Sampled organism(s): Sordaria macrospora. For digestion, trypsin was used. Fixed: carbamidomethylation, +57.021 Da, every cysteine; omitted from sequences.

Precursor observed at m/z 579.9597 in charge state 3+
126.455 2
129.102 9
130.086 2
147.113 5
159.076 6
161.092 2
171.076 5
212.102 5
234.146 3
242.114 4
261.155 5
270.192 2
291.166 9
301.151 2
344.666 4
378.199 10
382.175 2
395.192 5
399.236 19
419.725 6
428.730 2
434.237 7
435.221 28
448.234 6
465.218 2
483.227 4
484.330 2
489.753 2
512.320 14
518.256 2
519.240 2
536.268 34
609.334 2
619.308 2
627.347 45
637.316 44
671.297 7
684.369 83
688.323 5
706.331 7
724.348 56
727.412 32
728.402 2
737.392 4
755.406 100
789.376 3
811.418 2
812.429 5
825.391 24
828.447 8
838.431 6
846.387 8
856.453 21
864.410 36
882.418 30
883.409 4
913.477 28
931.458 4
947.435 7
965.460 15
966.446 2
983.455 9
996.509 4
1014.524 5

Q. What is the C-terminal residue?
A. K (lysine).

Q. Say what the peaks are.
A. {"y1": 147.113, "y2": 234.146, "y3": 291.166, "y4": 378.199, "y5": 435.221, "y6": 536.268, "y7": 637.316, "y8": 724.348, "y9": 825.391, "y10": 882.418, "b2": 270.192, "b3": 399.236, "b4": 512.320, "b5": 627.347, "b6": 684.369, "b7": 755.406, "b8": 856.453, "b8++": 428.730, "b9": 913.477, "b10": 1014.524, "y1-H2O": 129.102, "y1-NH3": 130.086, "y6-H2O": 518.256, "y6-NH3": 519.240, "y7-H2O": 619.308, "y8-H2O": 706.331, "y10-H2O": 864.410, "y11-H2O": 965.460, "y11-NH3": 966.446, "y11-H2O++": 483.227, "b5-H2O": 609.334, "b7-H2O": 737.392, "b8-H2O++": 419.725, "b9-H2O++": 448.234, "b10-H2O": 996.509, "a7": 727.412, "internal-TG": 159.076}

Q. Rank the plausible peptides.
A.
#1 RLEIDGATGTSTTGSGSK	0.99

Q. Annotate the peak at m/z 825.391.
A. Identity of m/z 825.391: y9 - the last 9 residues (TSTTGSGSK), charge 1+.

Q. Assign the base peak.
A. mz=755.406; ion=b7; description=the first 7 residues (RLEIDGA), charge 1+

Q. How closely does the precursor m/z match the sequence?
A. Theory gives m/z 579.9586; the error is then +1.8 ppm.